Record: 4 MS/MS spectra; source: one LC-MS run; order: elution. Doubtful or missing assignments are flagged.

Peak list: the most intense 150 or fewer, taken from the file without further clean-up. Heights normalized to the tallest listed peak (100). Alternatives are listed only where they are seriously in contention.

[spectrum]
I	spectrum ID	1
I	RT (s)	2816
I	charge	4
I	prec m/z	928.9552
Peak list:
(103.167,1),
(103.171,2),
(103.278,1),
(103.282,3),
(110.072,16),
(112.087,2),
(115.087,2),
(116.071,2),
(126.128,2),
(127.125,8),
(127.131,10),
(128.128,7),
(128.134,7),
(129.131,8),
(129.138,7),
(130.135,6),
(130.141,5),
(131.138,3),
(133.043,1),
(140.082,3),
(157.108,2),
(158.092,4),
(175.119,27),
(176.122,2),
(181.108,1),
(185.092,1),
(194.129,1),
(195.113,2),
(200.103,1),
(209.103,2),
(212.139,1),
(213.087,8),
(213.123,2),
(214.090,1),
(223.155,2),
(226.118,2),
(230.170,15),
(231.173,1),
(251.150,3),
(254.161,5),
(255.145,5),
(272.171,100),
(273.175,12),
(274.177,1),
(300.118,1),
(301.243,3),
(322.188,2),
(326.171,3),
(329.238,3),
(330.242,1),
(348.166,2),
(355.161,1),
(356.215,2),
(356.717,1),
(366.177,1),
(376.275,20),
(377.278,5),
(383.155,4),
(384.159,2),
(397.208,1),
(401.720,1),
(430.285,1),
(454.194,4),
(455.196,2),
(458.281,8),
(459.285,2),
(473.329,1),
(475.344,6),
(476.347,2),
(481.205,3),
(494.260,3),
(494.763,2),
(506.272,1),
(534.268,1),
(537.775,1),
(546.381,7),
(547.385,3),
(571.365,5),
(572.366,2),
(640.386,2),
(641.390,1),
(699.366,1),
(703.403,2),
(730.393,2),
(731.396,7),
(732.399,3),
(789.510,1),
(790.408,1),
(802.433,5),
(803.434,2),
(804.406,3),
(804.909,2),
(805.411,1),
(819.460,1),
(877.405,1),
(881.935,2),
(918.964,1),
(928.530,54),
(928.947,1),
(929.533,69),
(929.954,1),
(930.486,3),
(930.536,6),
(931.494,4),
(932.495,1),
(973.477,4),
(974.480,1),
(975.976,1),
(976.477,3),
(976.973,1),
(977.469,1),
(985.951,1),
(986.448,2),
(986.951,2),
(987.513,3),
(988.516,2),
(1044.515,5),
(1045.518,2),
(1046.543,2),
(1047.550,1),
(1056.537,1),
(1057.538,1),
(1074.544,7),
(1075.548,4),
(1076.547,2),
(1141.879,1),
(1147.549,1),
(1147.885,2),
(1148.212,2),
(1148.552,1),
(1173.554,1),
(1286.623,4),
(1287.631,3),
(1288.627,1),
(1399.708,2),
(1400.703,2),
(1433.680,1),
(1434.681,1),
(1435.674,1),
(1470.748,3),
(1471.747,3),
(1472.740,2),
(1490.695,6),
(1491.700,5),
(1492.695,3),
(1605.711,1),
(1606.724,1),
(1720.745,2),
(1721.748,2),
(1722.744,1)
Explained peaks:
175.119,y1 +R
272.171,y2 +P
329.238,b1 +[+229.1629]-V
458.281,b2 +E
571.365,b3 +L
731.396,b4 +C[+57.0215]
802.433,b5 +A
987.513,b7 +QG
1074.544,b8 +S
1286.623,b10 +PD
1399.708,b11 +L
1470.748,b12 +A
804.406,b13 2+ +H
975.976,b16 2+ +LDD
1147.549,b28 3+
157.108,y1-H2O
158.092,y1-NH3
254.161,y2-H2O
255.145,y2-NH3
1056.537,b8-H2O
301.243,a1
430.285,a2
703.403,a4
1046.543,a8
181.108,AH-CO internal
185.092,SP internal
200.103,AQ internal
209.103,AH internal
213.087,PD internal
223.155,HL-CO internal
251.150,HL internal
300.118,SPD internal
322.188,LAH internal
326.171,PDL internal
366.177,HLD internal
397.208,PDLA internal
481.205,HLDD internal
534.268,PDLAH internal
730.393,K[+229.1629]EQD internal
110.072,Imm-H
112.087,Imm-R-NH3
133.043,Imm-C(cam)
230.170,intact tag
126.128,reporter ion
127.125,reporter ion
127.131,reporter ion
128.128,reporter ion
128.134,reporter ion
129.131,reporter ion
129.138,reporter ion
130.135,reporter ion
130.141,reporter ion
131.138,reporter ion
176.122,y1 M+1
214.090,PD internal M+1
231.173,intact tag M+1
273.175,y2 M+1
274.177,y2 M+2
330.242,b1 M+1
459.285,b2 M+1
572.366,b3 M+1
732.399,b4 M+1
803.434,b5 M+1
804.909,b13 2+ M+1
805.411,b13 2+ M+2
976.477,b16 2+ M+1
976.973,b16 2+ M+2
977.469,b16 2+ M+3
988.516,b7 M+1
1047.550,a8 M+1
1057.538,b8-H2O M+1
1075.548,b8 M+1
1076.547,b8 M+2
1147.885,b28 3+ M+1
1148.212,b28 3+ M+2
1148.552,b28 3+ M+3
1287.631,b10 M+1
1288.627,b10 M+2
1400.703,b11 M+1
1471.747,b12 M+1
1472.740,b12 M+2
Candidate sequences:
  [+229.1629]-VELC[+57.0215]AQGSPDLAHLDDGPYEAGGEK[+229.1629]EQDPR as its M+1 isotope: 85%
Formula: C152[13C]8H249N41[15N]2O56S
Monoisotopic mass: 3710.7888 Da
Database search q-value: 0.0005

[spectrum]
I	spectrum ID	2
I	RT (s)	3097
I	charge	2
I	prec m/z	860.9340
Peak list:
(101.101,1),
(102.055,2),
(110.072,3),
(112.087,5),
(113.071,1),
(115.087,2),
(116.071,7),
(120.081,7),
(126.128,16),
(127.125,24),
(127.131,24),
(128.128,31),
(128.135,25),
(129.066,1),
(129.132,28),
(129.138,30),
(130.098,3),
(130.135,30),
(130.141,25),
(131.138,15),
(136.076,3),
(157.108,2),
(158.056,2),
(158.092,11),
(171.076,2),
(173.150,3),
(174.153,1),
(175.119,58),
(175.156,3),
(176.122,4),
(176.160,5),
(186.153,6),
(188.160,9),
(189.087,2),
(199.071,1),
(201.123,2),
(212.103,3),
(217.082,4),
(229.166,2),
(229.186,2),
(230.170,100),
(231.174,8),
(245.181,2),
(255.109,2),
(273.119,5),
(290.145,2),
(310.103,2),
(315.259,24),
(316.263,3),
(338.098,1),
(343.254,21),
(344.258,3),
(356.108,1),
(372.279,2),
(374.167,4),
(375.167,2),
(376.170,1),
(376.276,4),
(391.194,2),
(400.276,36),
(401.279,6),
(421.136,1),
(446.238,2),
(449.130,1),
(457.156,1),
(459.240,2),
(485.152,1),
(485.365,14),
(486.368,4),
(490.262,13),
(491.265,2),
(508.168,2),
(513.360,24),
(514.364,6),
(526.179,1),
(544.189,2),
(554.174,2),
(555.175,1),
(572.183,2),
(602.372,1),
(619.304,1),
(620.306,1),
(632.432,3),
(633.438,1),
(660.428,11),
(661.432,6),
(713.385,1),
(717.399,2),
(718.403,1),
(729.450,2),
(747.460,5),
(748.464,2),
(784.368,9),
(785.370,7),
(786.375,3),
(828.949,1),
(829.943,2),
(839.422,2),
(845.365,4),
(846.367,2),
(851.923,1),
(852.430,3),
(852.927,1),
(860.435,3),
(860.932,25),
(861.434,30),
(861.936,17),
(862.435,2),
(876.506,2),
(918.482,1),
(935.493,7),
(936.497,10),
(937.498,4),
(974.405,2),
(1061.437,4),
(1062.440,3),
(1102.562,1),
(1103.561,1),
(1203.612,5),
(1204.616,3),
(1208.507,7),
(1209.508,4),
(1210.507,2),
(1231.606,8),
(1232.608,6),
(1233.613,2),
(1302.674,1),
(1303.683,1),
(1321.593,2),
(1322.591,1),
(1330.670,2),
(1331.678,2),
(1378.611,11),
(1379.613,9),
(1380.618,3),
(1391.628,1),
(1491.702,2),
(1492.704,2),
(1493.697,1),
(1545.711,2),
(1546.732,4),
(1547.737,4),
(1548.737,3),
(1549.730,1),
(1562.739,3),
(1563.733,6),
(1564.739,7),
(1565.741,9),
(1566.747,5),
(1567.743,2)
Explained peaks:
175.119,y1 +R
290.145,y2 +D
391.194,y3 +T
490.262,y4 +V
619.304,y5 +E
845.365,y7 +N[-17.0265]E
974.405,y8 +E
1061.437,y9 +S
1208.507,y10 +F
1321.593,y11 +I
1378.611,y12 +G
343.254,b1 +[+229.1629]-I
400.276,b2 +G
513.360,b3 +I
660.428,b4 +F
747.460,b5 +S
876.506,b6 +E
1102.562,b8 +N[-17.0265]E
1231.606,b9 +E
1330.670,b10 +V
157.108,y1-H2O
158.092,y1-NH3
273.119,y2-NH3
374.167,y3-NH3
729.450,b5-H2O
315.259,a1
372.279,a2
485.365,a3
632.432,a4
1203.612,a9
1302.674,a10
851.923,prec-H2O 2+
860.932,prec 2+
189.087,SE-CO internal
199.071,SE-H2O internal
201.123,VT internal
217.082,SE internal
338.098,EN[-17.0265]E-H2O internal
356.108,EN[-17.0265]E internal
485.152,EN[-17.0265]EE internal
102.055,Imm-E
112.087,Imm-R-NH3
120.081,Imm-F
230.170,intact tag
126.128,reporter ion
127.125,reporter ion
127.131,reporter ion
128.128,reporter ion
128.135,reporter ion
129.132,reporter ion
129.138,reporter ion
130.135,reporter ion
130.141,reporter ion
131.138,reporter ion
176.122,y1 M+1
231.174,intact tag M+1
316.263,a1 M+1
344.258,b1 M+1
401.279,b2 M+1
486.368,a3 M+1
491.265,y4 M+1
514.364,b3 M+1
620.306,y5 M+1
633.438,a4 M+1
661.432,b4 M+1
748.464,b5 M+1
846.367,y7 M+1
861.434,prec 2+ M+1
861.936,prec 2+ M+2
862.435,prec 2+ M+3
1062.440,y9 M+1
1103.561,b8 M+1
1204.616,a9 M+1
1209.508,y10 M+1
1210.507,y10 M+2
1232.608,b9 M+1
1233.613,b9 M+2
1303.683,a10 M+1
1322.591,y11 M+1
1331.678,b10 M+1
1379.613,y12 M+1
1380.618,y12 M+2
Candidate sequences:
  [+229.1629]-IGIFSEN[-17.0265]EEVTDR: 75%

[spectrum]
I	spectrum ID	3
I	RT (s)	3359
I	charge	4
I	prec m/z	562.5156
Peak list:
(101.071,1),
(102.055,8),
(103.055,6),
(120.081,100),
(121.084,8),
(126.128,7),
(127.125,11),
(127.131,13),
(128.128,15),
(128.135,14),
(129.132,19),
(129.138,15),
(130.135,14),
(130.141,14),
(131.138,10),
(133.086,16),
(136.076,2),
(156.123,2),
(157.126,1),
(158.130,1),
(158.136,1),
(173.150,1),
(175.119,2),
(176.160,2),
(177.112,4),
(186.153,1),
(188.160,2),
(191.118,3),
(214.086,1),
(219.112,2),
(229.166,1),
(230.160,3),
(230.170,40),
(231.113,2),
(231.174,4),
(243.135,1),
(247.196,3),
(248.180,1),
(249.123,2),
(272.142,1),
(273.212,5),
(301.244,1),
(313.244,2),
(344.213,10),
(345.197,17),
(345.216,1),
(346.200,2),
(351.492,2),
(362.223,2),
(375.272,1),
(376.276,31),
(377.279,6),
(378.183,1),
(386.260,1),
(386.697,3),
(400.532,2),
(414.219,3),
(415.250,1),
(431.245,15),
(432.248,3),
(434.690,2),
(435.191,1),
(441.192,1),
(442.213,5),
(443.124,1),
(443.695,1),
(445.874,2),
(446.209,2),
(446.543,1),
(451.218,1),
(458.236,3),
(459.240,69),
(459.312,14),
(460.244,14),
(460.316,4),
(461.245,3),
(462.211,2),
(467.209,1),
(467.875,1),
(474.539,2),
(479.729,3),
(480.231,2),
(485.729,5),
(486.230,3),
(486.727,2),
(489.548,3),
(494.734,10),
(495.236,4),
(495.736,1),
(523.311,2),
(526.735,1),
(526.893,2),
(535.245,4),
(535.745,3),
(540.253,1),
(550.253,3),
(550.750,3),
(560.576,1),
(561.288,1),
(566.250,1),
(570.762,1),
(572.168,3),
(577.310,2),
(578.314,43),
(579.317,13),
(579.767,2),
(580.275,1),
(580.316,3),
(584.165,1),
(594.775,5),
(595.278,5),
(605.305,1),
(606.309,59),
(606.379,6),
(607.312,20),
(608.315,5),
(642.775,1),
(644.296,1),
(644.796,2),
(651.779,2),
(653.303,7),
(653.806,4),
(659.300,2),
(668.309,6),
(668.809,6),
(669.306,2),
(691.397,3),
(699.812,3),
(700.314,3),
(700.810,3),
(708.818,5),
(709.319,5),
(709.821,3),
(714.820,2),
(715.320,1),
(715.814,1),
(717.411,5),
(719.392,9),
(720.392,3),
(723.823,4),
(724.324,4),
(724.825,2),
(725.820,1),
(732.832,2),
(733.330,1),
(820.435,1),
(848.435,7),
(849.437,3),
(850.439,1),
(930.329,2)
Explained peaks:
376.276,y1 +K[+229.1629]
523.311,y2 +M[+15.9949]
526.735,y6 2+
700.314,y9 2+ +FAE
345.197,b1 +[+229.1629]-D
459.240,b2 +N
606.309,b3 +F
719.392,b4 +I
848.435,b5 +E
459.312,y2-CH4SO
606.379,y3-CH4SO
494.734,y6-CH4SO 2+
668.309,y9-CH4SO 2+
442.213,b2-NH3
431.245,a2
578.314,a3
691.397,a4
820.435,a5
191.118,FA-CO internal
219.112,FA internal
243.135,IE internal
435.191,FAES internal
443.124,E[+37.9469]QF internal
101.071,Imm-Q
102.055,Imm-E
120.081,Imm-F
230.170,intact tag
126.128,reporter ion
127.125,reporter ion
127.131,reporter ion
128.128,reporter ion
128.135,reporter ion
129.132,reporter ion
129.138,reporter ion
130.135,reporter ion
130.141,reporter ion
131.138,reporter ion
121.084,Imm-F M+1
231.174,intact tag M+1
346.200,b1 M+1
377.279,y1 M+1
432.248,a2 M+1
460.244,b2 M+1
460.316,y2-CH4SO M+1
461.245,b2 M+2
495.236,y6-CH4SO 2+ M+1
495.736,y6-CH4SO 2+ M+2
579.317,a3 M+1
580.316,a3 M+2
607.312,b3 M+1
608.315,b3 M+2
668.809,y9-CH4SO 2+ M+1
669.306,y9-CH4SO 2+ M+2
700.810,y9 2+ M+1
720.392,b4 M+1
849.437,b5 M+1
850.439,b5 M+2
Candidate sequences:
  [+229.1629]-DNFIEFAESEQFM[+15.9949]K[+229.1629] with a calcium ion in place of two protons (+37.947 Da); the site is not settled: 90%

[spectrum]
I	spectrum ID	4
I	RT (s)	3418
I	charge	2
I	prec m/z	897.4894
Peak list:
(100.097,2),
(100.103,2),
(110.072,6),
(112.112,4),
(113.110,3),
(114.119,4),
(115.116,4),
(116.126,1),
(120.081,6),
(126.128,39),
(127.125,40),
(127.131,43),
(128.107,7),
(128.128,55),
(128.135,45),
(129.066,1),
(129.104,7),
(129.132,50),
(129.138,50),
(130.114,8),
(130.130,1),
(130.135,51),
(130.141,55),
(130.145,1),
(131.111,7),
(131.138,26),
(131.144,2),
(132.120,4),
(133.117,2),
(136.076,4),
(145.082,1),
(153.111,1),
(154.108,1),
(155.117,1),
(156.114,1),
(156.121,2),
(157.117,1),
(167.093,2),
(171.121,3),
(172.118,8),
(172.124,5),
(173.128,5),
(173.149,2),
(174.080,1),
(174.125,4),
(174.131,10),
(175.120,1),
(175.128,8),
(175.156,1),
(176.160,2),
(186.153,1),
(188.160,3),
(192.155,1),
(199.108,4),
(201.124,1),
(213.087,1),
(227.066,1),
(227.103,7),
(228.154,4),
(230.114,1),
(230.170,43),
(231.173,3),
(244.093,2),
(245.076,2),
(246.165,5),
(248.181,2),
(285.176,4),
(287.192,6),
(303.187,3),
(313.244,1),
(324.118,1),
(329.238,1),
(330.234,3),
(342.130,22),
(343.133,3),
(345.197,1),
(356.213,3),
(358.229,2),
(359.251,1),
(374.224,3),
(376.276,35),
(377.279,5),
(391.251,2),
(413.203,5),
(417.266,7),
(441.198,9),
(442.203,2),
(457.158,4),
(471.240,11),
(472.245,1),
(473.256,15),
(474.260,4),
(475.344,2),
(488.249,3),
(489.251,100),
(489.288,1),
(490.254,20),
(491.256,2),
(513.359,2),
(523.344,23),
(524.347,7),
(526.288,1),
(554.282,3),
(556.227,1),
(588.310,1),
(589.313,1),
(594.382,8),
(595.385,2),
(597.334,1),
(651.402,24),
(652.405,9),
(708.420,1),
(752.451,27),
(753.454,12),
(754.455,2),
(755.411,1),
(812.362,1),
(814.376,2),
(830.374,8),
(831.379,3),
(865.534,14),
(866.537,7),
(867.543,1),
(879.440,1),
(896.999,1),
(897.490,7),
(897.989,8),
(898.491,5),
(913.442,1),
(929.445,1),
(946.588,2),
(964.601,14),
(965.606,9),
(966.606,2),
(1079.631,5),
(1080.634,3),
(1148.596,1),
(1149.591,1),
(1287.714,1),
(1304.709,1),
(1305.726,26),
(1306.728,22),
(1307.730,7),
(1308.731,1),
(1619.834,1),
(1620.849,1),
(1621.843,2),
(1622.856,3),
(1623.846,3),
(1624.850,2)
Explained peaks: -
Candidate sequences: none found

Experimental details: Species sampled: Mus musculus. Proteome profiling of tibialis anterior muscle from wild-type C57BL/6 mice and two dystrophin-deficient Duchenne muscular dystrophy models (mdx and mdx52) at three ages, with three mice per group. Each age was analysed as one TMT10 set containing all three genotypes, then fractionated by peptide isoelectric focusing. Conditions of this sample: strain: C57BL/6 background; material: tibialis anterior muscle; health: mixed: healthy and Duchenne muscular dystrophy models; time: 16 weeks of age; multiplexed genotypes: wild type, mdx, mdx52 (3 mice each); fraction: IEF fraction 17. Protease for the digest: trypsin. The peptide ions were fragmented by HCD; the mass spectrometer was Q Exactive.